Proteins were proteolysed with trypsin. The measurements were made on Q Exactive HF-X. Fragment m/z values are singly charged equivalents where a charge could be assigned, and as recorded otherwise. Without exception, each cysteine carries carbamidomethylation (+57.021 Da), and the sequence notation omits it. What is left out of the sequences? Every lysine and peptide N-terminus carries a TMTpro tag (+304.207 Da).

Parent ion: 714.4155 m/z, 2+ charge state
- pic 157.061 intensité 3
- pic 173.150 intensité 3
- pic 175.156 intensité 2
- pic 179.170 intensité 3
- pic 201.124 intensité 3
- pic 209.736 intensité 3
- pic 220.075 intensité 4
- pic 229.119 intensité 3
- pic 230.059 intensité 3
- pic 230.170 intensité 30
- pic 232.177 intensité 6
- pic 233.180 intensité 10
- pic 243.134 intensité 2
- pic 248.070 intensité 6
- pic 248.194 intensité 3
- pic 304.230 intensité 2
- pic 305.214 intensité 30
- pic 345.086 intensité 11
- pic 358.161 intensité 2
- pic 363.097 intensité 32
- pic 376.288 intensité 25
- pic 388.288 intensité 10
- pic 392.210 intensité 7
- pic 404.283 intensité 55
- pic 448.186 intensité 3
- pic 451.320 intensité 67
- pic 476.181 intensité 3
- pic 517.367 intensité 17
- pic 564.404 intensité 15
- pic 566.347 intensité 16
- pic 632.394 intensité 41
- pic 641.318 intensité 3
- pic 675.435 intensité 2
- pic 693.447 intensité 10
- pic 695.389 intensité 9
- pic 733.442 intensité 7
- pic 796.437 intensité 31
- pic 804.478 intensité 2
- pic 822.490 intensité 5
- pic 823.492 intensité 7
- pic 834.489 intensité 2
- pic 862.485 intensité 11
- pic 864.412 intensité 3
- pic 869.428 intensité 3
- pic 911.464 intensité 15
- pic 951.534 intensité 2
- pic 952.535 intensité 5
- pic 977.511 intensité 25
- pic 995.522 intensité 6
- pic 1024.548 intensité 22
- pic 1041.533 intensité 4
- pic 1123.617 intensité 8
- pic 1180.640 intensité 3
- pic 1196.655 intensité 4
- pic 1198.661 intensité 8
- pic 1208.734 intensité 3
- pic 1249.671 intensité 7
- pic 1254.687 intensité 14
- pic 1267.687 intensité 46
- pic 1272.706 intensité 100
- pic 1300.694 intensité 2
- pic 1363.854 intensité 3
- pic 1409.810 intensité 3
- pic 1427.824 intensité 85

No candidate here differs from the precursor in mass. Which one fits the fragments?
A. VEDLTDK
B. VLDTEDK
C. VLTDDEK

Choose B, VLDTEDK. b and y ions matched: 6 for A, 12 for B and 8 for C.

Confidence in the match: 99%
Fragment assignments: y(1) +K = 451.320, y(2) +D = 566.347, y(3) +E = 695.389, y(4) +T = 796.437, y(5) +D = 911.464, y(6) +L = 1024.548, b(1) +V = 404.283, b(2) +L = 517.367, b(3) +D = 632.394, b(4) +T = 733.442, b(5) +E = 862.485, b(6) +D = 977.511, a(1) = 376.288, a(5) = 834.489, precursor = 1427.824, cleaved tag = 305.214